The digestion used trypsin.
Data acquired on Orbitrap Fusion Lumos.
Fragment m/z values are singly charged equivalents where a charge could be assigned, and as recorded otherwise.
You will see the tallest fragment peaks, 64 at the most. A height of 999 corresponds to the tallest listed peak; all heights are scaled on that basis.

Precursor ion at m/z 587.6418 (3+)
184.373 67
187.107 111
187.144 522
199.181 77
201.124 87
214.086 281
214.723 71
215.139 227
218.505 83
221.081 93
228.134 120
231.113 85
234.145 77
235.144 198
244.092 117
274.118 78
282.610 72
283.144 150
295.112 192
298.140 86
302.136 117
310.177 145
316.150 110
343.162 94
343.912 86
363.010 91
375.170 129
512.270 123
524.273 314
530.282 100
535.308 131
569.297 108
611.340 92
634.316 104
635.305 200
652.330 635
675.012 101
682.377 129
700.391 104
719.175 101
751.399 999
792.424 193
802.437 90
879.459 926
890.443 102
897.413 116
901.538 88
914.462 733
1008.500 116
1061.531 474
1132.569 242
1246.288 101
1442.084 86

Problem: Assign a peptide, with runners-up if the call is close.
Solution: TLLSDVAFYVQDVYK - 99%

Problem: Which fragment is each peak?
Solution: y2 = 310.18, y4 = 524.27, y5 = 652.33, y6 = 751.40, y7 = 914.46, y8 = 1061.53, y9 = 1132.57, b2 = 215.14, b5 = 530.28, b7 = 700.39, y5-18 = 634.32, y5-17 = 635.31, b5-18 = 512.27, b6-18 = 611.34, b7-18 = 682.38, a2 = 187.14, int LS = 201.12, int VQ = 228.13, int QD = 244.09, int LSD-18 = 298.14, int SDV = 302.14, int LSD = 316.15, int VQD = 343.16

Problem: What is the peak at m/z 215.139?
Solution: The ion observed at m/z 215.139 is b2. It represents the first 2 residues (TL), charge 1+.

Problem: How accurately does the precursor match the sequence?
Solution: Theoretical m/z = 587.6417, thus error = +0.2 ppm.

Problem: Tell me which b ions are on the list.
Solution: b2, b5 and b7.

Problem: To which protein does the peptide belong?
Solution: DNA-directed RNA polymerase III subunit RPC1 (RPO31, P04051), residues 1164 to 1178.